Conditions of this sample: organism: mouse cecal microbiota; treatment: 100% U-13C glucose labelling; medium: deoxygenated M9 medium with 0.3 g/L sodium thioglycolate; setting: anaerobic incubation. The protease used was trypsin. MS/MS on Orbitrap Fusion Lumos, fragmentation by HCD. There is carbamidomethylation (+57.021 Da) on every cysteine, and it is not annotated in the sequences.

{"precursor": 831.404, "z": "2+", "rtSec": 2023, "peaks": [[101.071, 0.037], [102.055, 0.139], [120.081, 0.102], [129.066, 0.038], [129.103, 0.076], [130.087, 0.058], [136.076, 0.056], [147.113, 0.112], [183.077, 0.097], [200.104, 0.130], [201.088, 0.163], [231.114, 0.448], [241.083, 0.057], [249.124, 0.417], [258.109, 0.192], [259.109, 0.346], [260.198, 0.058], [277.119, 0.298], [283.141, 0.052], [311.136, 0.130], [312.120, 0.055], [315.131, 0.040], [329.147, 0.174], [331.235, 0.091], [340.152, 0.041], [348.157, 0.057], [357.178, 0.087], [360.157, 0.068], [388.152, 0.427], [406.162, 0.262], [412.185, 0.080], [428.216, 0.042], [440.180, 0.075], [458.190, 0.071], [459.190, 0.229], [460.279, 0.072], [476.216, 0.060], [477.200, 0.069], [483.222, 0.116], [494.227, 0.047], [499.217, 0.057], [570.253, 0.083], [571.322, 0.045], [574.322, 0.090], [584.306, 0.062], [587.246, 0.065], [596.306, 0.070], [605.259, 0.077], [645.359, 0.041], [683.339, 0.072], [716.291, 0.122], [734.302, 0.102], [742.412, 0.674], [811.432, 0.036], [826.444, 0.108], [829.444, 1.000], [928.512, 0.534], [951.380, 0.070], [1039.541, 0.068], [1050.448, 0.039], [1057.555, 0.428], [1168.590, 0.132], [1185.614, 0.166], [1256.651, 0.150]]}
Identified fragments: {"147.113": "y1", "260.198": "y2", "331.235": "y3", "460.279": "y4", "574.322": "y5", "645.359": "y6", "742.412": "y7", "829.444": "y8", "928.512": "y9", "1057.555": "y10", "1185.614": "y11", "1256.651": "y12", "277.119": "b2", "406.162": "b3", "477.200": "b4", "605.259": "b5", "734.302": "b6", "129.103": "y1-18", "130.087": "y1-17", "811.432": "y8-18", "1039.541": "y10-18", "1168.590": "y11-17", "584.306": "y11-18^2", "259.109": "b2-18", "388.152": "b3-18", "459.190": "b4-18", "587.246": "b5-18", "716.291": "b6-18", "102.055": "a1", "249.124": "a2", "183.077": "internal EA-18", "200.104": "internal AQ", "201.088": "internal EA", "258.109": "internal QE", "283.141": "internal PAN", "311.136": "internal EAQ-18", "315.131": "internal ANE", "329.147": "internal EAQ", "348.157": "internal FEA", "357.178": "internal QEV", "412.185": "internal PANE", "428.216": "internal AQEV", "458.190": "internal EAQE", "476.216": "internal FEAQ", "483.222": "internal PANEA", "596.306": "internal PANEAI", "101.071": "immonium Q", "120.081": "immonium F"}
Hits: {"EFEAQEVSPANEAIK": "99%"}
Formula: C72H112N18O27
Theoretical neutral mass: 1660.7944 Da
Explained intensity: 86%
Cleavages seen: 13 of 14
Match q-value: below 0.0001
Order not fixed by the main ion series: E1-F2